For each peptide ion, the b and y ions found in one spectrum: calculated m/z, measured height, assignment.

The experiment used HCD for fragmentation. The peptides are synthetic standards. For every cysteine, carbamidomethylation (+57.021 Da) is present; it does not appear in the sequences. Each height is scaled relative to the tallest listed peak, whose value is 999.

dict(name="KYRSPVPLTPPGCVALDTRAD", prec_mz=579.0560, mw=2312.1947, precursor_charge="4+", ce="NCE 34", productMz=[134.045,181.095,205.082,292.166,345.674,361.183,366.214,380.557,381.193,412.908,414.740,431.915,448.267,462.231,471.282,485.259,521.806,570.332,577.258,618.859,632.352,636.306,647.369,690.342,727.385,731.420,743.372,761.379,776.919,812.437,828.473,860.447,1042.604,1077.499], RelativeIntensity=[80,20,20,20,60,40,100,20,20,10,50,30,10,999,70,30,609,160,779,30,20,50,350,619,629,180,30,679,120,110,20,100,190,20], ann=["y1","y3²⁺","y2","b2","y6²⁺","y3","b6²⁺","b10³⁺","y7²⁺","b11³⁺","b7²⁺","b12³⁺","b3","y4","b8²⁺","b13³⁺","b9²⁺","b10²⁺","y5","b11²⁺","b5","y12²⁺","b12²⁺","y6","b13²⁺","b6","y14²⁺","y7","b14²⁺","b15²⁺","b7","y8","b9","y10"])

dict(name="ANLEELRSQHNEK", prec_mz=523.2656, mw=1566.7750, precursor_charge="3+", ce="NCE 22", productMz=[186.087,299.171,449.728,506.270,527.257,570.791,635.313,691.855,748.876], RelativeIntensity=[340,80,30,80,20,280,639,999,160], ann=["b2","b3","y7²⁺","y8²⁺","y4","y9²⁺","y10²⁺","y11²⁺","y12²⁺"])

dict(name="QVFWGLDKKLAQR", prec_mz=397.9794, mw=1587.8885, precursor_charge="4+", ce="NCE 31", productMz=[175.119,228.134,303.178,308.200,343.545,372.248,374.215,405.572,405.901,429.761,454.594,486.303,487.299,514.814,607.854,608.348,615.394,618.303,681.388,743.489,858.516,1028.621], RelativeIntensity=[190,110,60,40,30,350,280,40,30,200,20,90,470,999,500,340,310,20,30,80,80,20], ann=["y1","b2","y2","y5²⁺","y9³⁺","y6²⁺","y3","y10³⁺","b10³⁺","y7²⁺","y11³⁺","y8²⁺","y4","y9²⁺","y10²⁺","b10²⁺","y5","b5","y11²⁺","y6","y7","y9"])

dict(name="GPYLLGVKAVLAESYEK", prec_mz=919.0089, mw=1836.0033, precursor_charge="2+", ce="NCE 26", productMz=[147.113,155.081,276.155,318.145,431.229,439.219,526.251,544.313,601.334,647.356,655.293,699.903,700.403,703.898,726.330,760.440,828.498,839.415,841.972,845.956,890.498,899.535,938.483,998.603,1009.520,1111.687,1137.615,1182.724,1236.683,1293.705,1311.767,1398.799,1406.789,1519.873,1561.862,1690.905], RelativeIntensity=[220,80,240,490,480,160,529,549,230,40,190,30,589,190,330,210,140,330,80,90,30,220,280,260,559,210,679,110,190,999,220,110,340,30,40,30], ann=["y1","b2","y2","b3","b4","y3","y4","b5","b6","y12²⁺","y5","b14²⁺","b7","y13²⁺","y6","y14²⁺","b8","y7","y15²⁺","b16²⁺","y16²⁺","b9","y8","b10","y9","b11","y10","b12","y11","y12","b13","b14","y13","y14","b15","b16"])